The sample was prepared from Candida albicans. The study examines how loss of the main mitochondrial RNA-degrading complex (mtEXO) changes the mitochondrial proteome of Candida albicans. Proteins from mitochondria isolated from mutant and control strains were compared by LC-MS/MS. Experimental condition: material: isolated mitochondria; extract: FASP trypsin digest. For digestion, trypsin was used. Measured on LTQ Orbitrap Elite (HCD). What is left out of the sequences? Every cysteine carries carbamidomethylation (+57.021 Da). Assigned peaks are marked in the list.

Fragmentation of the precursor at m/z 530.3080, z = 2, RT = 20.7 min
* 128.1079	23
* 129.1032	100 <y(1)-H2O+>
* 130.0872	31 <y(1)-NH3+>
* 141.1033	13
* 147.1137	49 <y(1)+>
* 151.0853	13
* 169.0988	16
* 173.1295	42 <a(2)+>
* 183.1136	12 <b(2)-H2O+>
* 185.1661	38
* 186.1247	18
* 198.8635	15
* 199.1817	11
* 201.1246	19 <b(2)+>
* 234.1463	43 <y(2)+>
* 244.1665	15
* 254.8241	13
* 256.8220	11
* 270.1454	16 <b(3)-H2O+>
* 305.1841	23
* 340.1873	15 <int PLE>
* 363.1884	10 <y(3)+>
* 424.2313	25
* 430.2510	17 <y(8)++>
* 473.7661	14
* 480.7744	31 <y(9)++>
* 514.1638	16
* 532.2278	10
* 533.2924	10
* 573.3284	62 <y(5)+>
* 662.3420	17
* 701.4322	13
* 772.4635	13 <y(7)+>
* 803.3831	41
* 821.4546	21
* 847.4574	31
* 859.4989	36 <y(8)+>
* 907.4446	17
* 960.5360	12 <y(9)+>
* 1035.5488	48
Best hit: VTSAKPLESK
Confidence: 99%
Not ruled out: none
Chemical formula: C46H82N12O16; Monoisotopic mass: 1058.5972 Da; Precursor error: +4.0 ppm; Share of listed intensity explained: 52%; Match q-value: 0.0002; Protein match: ATP synthase subunit 5, mitochondrial (ATP5, Q5A7P7); Species: Candida albicans; Measured neutral mass: 1058.601 Da